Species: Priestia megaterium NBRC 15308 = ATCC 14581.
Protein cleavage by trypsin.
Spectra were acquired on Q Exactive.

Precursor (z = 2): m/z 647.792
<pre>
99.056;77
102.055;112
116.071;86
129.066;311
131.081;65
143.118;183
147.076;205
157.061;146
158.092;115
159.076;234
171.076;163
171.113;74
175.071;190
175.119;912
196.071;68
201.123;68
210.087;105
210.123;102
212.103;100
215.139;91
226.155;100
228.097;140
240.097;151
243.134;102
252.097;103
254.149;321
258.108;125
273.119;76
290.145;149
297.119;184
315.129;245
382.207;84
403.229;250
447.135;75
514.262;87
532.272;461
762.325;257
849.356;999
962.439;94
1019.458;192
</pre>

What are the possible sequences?
SSTGLSDDEIDR (confidence 99%)

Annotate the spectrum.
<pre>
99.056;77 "?"
102.055;112 "imm(E)"
116.071;86 "?"
129.066;311 "?"
131.081;65 "int TG-CO"
143.118;183 "int GL-CO"
147.076;205 "a2"
157.061;146 "b2-H2O"
158.092;115 "y1-NH3"
159.076;234 "int TG"
171.076;163 "?"
171.113;74 "int GL"
175.071;190 "b2"
175.119;912 "y1"
196.071;68 "?"
201.123;68 "int LS"
210.087;105 "?"
210.123;102 "?"
212.103;100 "?"
215.139;91 "int EI-CO"
226.155;100 "?"
228.097;140 "?"
240.097;151 "?"
243.134;102 "int EI"
252.097;103 "?"
254.149;321 "?"
258.108;125 "b3-H2O"
273.119;76 "y2-NH3"
290.145;149 "y2"
297.119;184 "?"
315.129;245 "b4-H2O"
382.207;84 "?"
403.229;250 "y3"
447.135;75 "int SDDE"
514.262;87 "y4-H2O"
532.272;461 "y4"
762.325;257 "y6"
849.356;999 "y7"
962.439;94 "y8"
1019.458;192 "y9"
</pre>

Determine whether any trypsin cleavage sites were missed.
None.

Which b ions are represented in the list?
b2.

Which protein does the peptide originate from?
Chaperone protein DnaK (dnaK, P05646), residues 473 to 484.

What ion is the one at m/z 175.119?
Ion: y1. m/z: 175.119. Corresponds to the last residue (R), charge 1+.